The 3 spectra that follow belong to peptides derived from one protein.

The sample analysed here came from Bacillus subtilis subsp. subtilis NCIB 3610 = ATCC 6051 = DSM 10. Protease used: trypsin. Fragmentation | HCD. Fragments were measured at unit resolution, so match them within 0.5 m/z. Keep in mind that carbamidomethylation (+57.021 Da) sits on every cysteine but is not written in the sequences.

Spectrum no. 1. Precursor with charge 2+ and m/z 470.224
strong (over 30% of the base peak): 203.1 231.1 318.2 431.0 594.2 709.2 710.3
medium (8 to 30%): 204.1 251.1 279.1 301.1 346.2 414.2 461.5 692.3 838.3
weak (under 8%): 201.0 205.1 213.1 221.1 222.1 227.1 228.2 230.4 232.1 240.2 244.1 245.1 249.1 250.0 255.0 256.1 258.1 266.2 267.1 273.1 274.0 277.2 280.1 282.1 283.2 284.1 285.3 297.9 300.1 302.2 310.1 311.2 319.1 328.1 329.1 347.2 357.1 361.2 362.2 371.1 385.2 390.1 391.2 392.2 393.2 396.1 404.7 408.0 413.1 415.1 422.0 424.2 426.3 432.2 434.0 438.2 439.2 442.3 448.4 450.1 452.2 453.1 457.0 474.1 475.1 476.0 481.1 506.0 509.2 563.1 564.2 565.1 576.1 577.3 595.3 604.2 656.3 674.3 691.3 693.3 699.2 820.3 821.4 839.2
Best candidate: TEDYINGK (very strong)
Fragment annotation:
mz,ion
318.2,y3
431.0,y4
594.2,y5
709.2,y6
838.3,y7
231.1,b2
346.2,b3
509.2,b4
300.1,y3-H2O
301.1,y3-NH3
414.2,y4-NH3
577.3,y5-NH3
691.3,y6-H2O
692.3,y6-NH3
820.3,y7-H2O
213.1,b2-H2O
328.1,b3-H2O
203.1,a2
461.5,p-H2O(2+)
415.1,y4-NH3 iso1
432.2,y4 iso1
595.3,y5 iso1
693.3,y6-NH3 iso1
710.3,y6 iso1
839.2,y7 iso1

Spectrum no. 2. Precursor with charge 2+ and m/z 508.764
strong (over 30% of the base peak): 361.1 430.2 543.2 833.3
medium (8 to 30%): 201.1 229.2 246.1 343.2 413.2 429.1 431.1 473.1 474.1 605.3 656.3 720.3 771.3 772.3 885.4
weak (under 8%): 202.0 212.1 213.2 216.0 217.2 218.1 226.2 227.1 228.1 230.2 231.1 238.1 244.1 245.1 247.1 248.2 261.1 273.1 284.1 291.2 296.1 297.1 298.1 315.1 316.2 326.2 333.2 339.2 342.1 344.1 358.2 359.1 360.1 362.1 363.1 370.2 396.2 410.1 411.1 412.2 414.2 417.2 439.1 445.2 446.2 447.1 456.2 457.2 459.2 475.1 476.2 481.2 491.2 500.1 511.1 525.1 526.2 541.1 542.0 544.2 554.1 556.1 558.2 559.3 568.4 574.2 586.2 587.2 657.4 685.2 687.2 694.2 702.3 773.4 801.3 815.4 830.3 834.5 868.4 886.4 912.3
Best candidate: MNDLIPSAR (very strong)
Fragment annotation:
mz,ion
333.2,y3
430.2,y4
543.2,y5
656.3,y6
885.4,y8
361.1,b3
587.2,b5
315.1,y3-H2O
412.2,y4-H2O
413.2,y4-NH3
343.2,b3-H2O
457.2,b4-NH3
446.2,a4
246.1,y2 or b2
771.3,y7 or b7
362.1,b3 iso1
414.2,y4-NH3 iso1
431.1,y4 iso1
544.2,y5 iso1
657.4,y6 iso1
886.4,y8 iso1

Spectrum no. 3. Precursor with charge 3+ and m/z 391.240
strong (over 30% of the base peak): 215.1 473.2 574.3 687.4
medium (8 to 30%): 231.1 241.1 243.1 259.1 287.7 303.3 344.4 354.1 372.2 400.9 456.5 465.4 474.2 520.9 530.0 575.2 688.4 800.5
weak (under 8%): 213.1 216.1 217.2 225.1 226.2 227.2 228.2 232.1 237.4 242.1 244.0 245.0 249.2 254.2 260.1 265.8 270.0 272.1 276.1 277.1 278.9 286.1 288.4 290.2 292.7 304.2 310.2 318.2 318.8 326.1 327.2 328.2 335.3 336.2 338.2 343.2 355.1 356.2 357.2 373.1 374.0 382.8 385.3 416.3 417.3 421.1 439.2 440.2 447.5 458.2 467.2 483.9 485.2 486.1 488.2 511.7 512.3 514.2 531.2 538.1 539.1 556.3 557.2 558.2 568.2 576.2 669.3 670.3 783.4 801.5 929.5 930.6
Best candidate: IEELITGLKR (very strong)
Fragment annotation:
mz,ion
303.3,y2
416.3,y3
473.2,y4
574.3,y5
287.7,y5(2+)
687.4,y6
344.4,y6(2+)
800.5,y7
400.9,y7(2+)
465.4,y8(2+)
530.0,y9(2+)
243.1,b2
372.2,b3
485.2,b4
286.1,y2-NH3
556.3,y5-H2O
557.2,y5-NH3
456.5,y8-H2O(2+)
520.9,y9-H2O(2+)
225.1,b2-H2O
354.1,b3-H2O
215.1,a2
355.1,b3-H2O iso1
373.1,b3 iso1
417.3,y3 iso1
474.2,y4 iso1
486.1,b4 iso1
558.2,y5-NH3 iso1
575.2,y5 iso1
688.4,y6 iso1
801.5,y7 iso1

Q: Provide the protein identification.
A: Phosphate import ATP-binding protein PstB 2 (pstB2, P46341).

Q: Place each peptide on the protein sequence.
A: MNDLIPSAR (71-79), IEELITGLKR (204-213), TEDYINGK (260-267).

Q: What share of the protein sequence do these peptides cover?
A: The peptides include 27 of the 269 residues of the protein (10%).